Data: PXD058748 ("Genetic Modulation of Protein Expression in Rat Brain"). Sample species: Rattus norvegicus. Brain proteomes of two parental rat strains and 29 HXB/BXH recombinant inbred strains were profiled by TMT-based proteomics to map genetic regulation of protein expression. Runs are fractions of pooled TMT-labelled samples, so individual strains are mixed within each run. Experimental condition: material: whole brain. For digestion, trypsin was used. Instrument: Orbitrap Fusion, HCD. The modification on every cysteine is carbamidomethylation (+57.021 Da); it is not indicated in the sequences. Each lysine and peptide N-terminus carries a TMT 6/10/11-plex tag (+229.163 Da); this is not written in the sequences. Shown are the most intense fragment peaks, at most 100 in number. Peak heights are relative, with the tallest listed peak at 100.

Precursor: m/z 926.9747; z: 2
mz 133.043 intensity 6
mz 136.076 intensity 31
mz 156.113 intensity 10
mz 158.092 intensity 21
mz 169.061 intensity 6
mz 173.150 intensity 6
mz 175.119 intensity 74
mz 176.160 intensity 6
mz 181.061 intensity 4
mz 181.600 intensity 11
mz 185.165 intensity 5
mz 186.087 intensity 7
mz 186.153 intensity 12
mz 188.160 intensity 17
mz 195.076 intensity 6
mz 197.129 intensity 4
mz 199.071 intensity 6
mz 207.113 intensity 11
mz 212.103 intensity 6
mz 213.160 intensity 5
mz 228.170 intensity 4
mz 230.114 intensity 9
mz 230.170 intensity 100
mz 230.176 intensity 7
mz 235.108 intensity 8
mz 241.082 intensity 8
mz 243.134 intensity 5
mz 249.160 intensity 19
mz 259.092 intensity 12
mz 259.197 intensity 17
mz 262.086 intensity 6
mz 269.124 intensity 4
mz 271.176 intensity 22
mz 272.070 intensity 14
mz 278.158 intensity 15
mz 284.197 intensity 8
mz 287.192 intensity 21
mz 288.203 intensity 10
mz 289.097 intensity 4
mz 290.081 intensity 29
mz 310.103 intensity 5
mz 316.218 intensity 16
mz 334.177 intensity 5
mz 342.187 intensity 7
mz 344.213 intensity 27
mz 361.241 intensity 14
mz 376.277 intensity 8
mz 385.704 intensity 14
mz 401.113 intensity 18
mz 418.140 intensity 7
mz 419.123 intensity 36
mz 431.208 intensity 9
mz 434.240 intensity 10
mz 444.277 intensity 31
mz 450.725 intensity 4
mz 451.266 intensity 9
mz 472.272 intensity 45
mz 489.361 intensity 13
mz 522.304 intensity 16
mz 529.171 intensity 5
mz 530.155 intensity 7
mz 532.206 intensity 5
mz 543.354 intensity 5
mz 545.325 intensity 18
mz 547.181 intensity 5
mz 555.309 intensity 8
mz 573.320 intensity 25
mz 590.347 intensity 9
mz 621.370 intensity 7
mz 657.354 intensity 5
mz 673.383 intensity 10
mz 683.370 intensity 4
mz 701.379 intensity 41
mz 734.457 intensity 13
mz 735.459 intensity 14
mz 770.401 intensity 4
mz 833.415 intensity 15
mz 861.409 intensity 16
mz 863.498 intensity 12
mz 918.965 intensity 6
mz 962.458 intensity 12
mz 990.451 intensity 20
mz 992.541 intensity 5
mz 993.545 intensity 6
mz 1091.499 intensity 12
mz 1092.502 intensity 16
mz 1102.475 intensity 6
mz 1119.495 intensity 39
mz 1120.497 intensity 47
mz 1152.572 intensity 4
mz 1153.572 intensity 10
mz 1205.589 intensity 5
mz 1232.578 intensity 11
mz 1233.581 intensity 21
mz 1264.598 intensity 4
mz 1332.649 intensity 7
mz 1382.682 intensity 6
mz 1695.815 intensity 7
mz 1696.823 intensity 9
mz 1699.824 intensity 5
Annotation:
133.043 → imm(C(cam))
136.076 → imm(Y)
158.092 → y1-NH3
175.119 → y1
185.165 → int. LV-CO
186.087 → int. GQ
207.113 → int. AY-CO
212.103 → int. QT-H2O
213.160 → int. LV
230.114 → int. QT
230.170 → cleaved tag
235.108 → int. AY
241.082 → int. EE-H2O
243.134 → int. EL
259.092 → int. EE
259.197 → a1
262.086 → int. CE-CO
271.176 → y2-NH3
272.070 → int. CE-H2O
284.197 → int. LVA
287.192 → b1
288.203 → y2
289.097 → int. QC
290.081 → int. CE
316.218 → a2
334.177 → int. VAY
344.213 → b2
401.113 → int. CEE-H2O
418.140 → int. QCE
419.123 → int. CEE
434.240 → y3-NH3
444.277 → a3
451.266 → y3
472.272 → b3
522.304 → y4
532.206 → int. CEEL
545.325 → a4
547.181 → int. QCEE
555.309 → b4-H2O
573.320 → b4
621.370 → y5
673.383 → a5
683.370 → b5-H2O
701.379 → b5
734.457 → y6
833.415 → a6
861.409 → b6
863.498 → y7
962.458 → a7
990.451 → b7
992.541 → y8
1091.499 → a8
1092.502 → a8 iso1
1102.475 → b8-NH3
1119.495 → b8
1120.497 → b8 iso1
1152.572 → y9
1232.578 → b9
Shortlist:
* GGQTQCEELVAYLR - high, 99%
PTMs: only the fixed ones
Precursor mass error: -0.2 ppm
Protein match: Integrin subunit alpha V (Itgav, F1LZX9)
Location: 560-573
Organism: Rattus norvegicus
Order taken from the database: none